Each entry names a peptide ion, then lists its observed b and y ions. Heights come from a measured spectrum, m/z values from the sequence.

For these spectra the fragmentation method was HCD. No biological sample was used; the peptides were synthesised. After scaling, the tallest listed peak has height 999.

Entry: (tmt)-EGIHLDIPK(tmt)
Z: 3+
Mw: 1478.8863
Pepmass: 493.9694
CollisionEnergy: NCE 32
mz: [237.168, 333.692, 376.276, 390.234, 416.234, 447.748, 473.328, 504.290, 529.318, 586.413, 666.377, 701.440, 814.524, 894.488]
rel_int: [60, 330, 70, 60, 30, 999, 719, 60, 230, 60, 60, 80, 20, 30]
ion: ["y2 2+", "b4 2+", "y1", "b5 2+", "b2", "b6 2+", "y2", "b7 2+", "b3", "y3", "b4", "y4", "y5", "b6"]

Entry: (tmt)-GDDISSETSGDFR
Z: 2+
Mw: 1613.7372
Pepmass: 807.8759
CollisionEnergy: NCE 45
mz: [175.119, 287.192, 322.187, 402.219, 494.236, 517.246, 581.268, 630.330, 682.315, 717.362, 804.394, 933.436, 1034.484, 1098.506, 1213.533]
rel_int: [440, 60, 999, 210, 30, 709, 20, 100, 40, 80, 40, 40, 10, 30, 10]
ion: ["y1", "b1", "y2", "b2", "y4", "b3", "y5", "b4", "y6", "b5", "b6", "b7", "b8", "y10", "y11"]

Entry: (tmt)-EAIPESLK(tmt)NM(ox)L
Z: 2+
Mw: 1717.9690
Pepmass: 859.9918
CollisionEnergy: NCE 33
mz: [359.213, 430.250, 543.334, 588.828, 663.905, 680.889, 720.927, 750.438, 769.429, 794.444, 856.461, 863.522, 950.554, 969.545, 1176.650, 1289.734, 1360.771]
rel_int: [200, 500, 999, 50, 120, 20, 160, 50, 70, 90, 30, 20, 40, 40, 380, 30, 50]
ion: ["b1", "b2", "b3", "y8 2+", "b8 2+", "y10 2+", "b9 2+", "y4", "b5", "b10 2+", "b6", "y5", "y6", "b7", "y8", "y9", "y10"]

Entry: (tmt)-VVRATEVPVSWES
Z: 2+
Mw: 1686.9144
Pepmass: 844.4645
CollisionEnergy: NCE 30
mz: [106.050, 235.092, 329.239, 421.172, 428.307, 443.271, 492.806, 508.204, 541.332, 584.408, 590.866, 634.382, 655.445, 704.325, 727.422, 791.943, 803.393, 885.536, 984.604, 1180.725, 1267.757, 1359.690, 1453.836]
rel_int: [10, 90, 70, 90, 20, 110, 200, 40, 200, 20, 350, 639, 10, 290, 350, 999, 30, 190, 350, 150, 150, 20, 30]
ion: ["y1", "y2", "b1", "y3", "b2", "b6 2+", "b7 2+", "y4", "b8 2+", "b3", "b9 2+", "b10 2+", "b4", "y6", "b11 2+", "b12 2+", "y7", "b6", "b7", "b9", "b10", "y12", "b11"]

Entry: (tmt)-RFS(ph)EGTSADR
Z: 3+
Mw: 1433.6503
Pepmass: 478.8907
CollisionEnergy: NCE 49
mz: [175.119, 181.095, 193.639, 267.173, 290.146, 361.183, 386.271, 448.215, 533.340, 549.263, 606.284, 735.327]
rel_int: [999, 10, 559, 60, 100, 150, 80, 320, 30, 60, 140, 30]
ion: ["y1", "y3 2+", "b1 2+", "b2 2+", "y2", "y3", "b1", "y4", "b2", "y5", "y6", "y7"]

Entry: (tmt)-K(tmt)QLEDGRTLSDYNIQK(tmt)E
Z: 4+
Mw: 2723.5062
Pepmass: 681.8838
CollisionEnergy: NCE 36
mz: [148.060, 294.218, 358.247, 414.789, 429.259, 479.310, 505.318, 536.824, 567.989, 622.344, 633.377, 660.358, 698.053, 740.739, 746.461, 826.944, 851.480, 860.504, 933.012, 990.034, 1023.567, 1046.576, 1072.640]
rel_int: [25, 50, 75, 50, 50, 25, 400, 325, 999, 100, 450, 624, 125, 75, 125, 150, 225, 50, 50, 250, 125, 50, 50]
ion: ["y1", "b1 2+", "b2 2+", "b3 2+", "b7 3+", "b4 2+", "y2", "b5 2+", "b11 3+", "b12 3+", "y3", "b13 3+", "b14 3+", "b15 3+", "y4", "y12 2+", "b11 2+", "y5", "b12 2+", "b13 2+", "y6", "b14 2+", "b5"]

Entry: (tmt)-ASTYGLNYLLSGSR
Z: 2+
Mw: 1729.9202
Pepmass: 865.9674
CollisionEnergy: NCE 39
mz: [175.119, 262.151, 301.207, 319.172, 388.239, 406.204, 489.287, 519.289, 632.373, 652.350, 709.372, 795.436, 822.456, 909.479, 936.499, 1022.563, 1079.584, 1099.562, 1212.646, 1242.648, 1325.730, 1343.695, 1430.727, 1556.816]
rel_int: [729, 80, 999, 170, 589, 400, 589, 250, 210, 350, 859, 230, 500, 260, 959, 70, 240, 360, 160, 160, 50, 110, 210, 90]
ion: ["y1", "y2", "b1", "y3", "b2", "y4", "b3", "y5", "y6", "b4", "b5", "y7", "b6", "y8", "b7", "y9", "y10", "b8", "b9", "y11", "b10", "y12", "y13", "b13"]

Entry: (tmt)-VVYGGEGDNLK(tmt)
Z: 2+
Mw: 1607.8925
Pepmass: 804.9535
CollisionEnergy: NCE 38
mz: [329.239, 376.276, 428.307, 489.360, 591.370, 603.403, 648.392, 705.413, 718.430, 775.451, 834.456, 891.477, 904.494, 961.515, 1006.504, 1018.537, 1120.547, 1181.600, 1233.631, 1280.668]
rel_int: [999, 470, 639, 130, 200, 360, 80, 50, 40, 120, 80, 20, 30, 60, 140, 170, 80, 170, 30, 140]
ion: ["b1", "y1", "b2", "y2", "b3", "y3", "b4", "b5", "y4", "y5", "b6", "b7", "y6", "y7", "b8", "y8", "b9", "y9", "b10", "y10"]

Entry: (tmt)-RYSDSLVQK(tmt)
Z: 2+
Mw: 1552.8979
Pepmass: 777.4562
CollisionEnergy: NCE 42
mz: [376.276, 386.271, 504.334, 603.403, 636.367, 751.394, 803.519, 918.546, 951.510, 1005.578, 1050.578, 1168.641, 1178.637]
rel_int: [899, 290, 340, 260, 80, 999, 390, 80, 100, 120, 110, 120, 110]
ion: ["y1", "b1", "y2", "y3", "b3", "b4", "y5", "y6", "b6", "y7", "b7", "y8", "b8"]

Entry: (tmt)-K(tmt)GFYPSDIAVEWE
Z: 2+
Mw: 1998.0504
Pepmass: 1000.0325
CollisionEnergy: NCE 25
mz: [148.060, 334.140, 463.182, 562.251, 587.428, 627.350, 683.892, 719.411, 746.372, 768.945, 791.518, 833.466, 926.506, 954.581, 1045.484, 1253.693, 1437.814, 1536.883]
rel_int: [50, 140, 50, 30, 20, 280, 170, 490, 20, 569, 20, 999, 190, 90, 30, 30, 20, 20]
ion: ["y1", "y2", "y3", "y4", "b1", "b7 2+", "b8 2+", "b9 2+", "y6", "b10 2+", "b3", "b11 2+", "b12 2+", "b4", "y9", "b7", "b9", "b10"]